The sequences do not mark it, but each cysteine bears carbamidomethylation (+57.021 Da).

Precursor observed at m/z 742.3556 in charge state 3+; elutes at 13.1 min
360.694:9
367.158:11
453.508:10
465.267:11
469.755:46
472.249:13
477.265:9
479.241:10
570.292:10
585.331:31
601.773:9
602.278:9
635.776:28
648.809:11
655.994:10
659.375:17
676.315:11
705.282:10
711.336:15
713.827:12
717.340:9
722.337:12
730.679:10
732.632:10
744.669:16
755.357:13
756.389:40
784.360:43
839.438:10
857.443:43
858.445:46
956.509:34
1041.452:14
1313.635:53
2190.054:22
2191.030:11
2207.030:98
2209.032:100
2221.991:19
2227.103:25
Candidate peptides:
1. RDVTLGNTVNNEQCFSSGVK (probable)
Monoisotopic mass: 2224.0542 Da | Explained intensity: 43% | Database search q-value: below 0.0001 | Source protein: Efflux transporter, RND family, MFP subunit (Amuc_2029, B2UP68) | Observed mass: 2224.045 Da | Residues whose order the peaks leave open: R1-T4, G6-N7, C14-F15, S16-K20
Annotated peaks: 469.755 is b9-H2O++ | 472.249 is b4 | 477.265 is y5 | 585.331 is b5 | 648.809 is b12-NH3++ | 756.389 is b7 | 784.360 is y7 | 839.438 is b8-H2O | 857.443 is b8 | 858.445 is b8 isotope | 956.509 is b9 | 1041.452 is y9 | 1313.635 is b12

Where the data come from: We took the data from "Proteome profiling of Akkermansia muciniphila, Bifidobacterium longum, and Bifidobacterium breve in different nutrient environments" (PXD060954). Source species: Akkermansia muciniphila ATCC BAA-835. Experimental condition: strain: ATCC BAA-835; treatment: monoculture; medium: BHI base medium; material: cell pellet; time: 24 h. The digestion used trypsin. Measured on timsTOF Pro.